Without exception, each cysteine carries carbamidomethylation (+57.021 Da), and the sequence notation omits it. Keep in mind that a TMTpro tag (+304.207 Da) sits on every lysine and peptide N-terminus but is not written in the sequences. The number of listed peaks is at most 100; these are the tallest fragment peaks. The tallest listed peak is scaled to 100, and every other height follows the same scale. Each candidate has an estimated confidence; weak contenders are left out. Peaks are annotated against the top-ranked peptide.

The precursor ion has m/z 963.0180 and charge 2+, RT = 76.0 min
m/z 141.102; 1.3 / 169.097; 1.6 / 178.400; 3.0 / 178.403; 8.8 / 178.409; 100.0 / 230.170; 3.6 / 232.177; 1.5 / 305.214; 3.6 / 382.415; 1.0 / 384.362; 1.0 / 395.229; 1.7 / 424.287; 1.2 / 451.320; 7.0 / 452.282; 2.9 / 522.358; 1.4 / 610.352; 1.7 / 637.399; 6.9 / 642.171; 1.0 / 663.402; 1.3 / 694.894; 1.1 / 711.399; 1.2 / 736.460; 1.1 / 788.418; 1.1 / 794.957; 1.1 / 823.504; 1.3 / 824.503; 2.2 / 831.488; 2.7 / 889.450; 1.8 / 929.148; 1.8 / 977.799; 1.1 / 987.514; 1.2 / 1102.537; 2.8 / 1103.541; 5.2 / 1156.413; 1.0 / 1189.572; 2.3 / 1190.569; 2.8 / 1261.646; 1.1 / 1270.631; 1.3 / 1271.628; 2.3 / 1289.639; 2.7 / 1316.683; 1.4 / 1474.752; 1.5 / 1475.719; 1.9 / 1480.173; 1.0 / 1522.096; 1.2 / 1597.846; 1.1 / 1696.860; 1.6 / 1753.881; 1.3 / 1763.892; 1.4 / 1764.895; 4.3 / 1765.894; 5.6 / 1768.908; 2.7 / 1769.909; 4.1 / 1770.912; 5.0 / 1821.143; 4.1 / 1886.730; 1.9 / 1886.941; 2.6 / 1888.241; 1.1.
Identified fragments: 451.320 [y1 +K], 637.399 [y2 +W], 736.460 [y3 +V], 823.504 [y4 +S], 452.282 [b1 +F], 610.352 [b3 +SA], 711.399 [b4 +T], 987.514 [b6 +FE], 1102.537 [b7 +D], 1189.572 [b8 +S], 1270.631 [b9-H2O], 424.287 [a1], 305.214 [whole tag], 1190.569 [b8 iso1]
Top hit: FSATFEDSVWK - 0.90
Modifications: only the fixed ones | Elemental formula: C78[13C]14H135N15[15N]4O25 | Mass error: -0.7 ppm | Intensity explained: 16% | Cleavages seen: 8 of 10 | Observed mass: 1924.021 Da | Peptide ends: one end was not made by the enzyme | Stretches of unproven order: S2-A3, F5-E6

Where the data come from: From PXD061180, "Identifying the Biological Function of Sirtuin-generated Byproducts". Sample from Homo sapiens. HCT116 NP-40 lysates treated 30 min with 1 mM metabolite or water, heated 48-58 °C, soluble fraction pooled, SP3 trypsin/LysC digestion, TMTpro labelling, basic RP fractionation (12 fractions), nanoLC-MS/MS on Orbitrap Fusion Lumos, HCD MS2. Sample conditions: strain: HCT116; material: cell lysate; extract: soluble fraction after 48-58 °C heat gradient; multiplexed treatments: water control, O-acetyl-ADP-ribose, ADP-ribose, nicotinamide, NAD, AMP (1 mM each). Cleaved with trypsin. Run on Orbitrap Fusion Lumos, fragmented with HCD.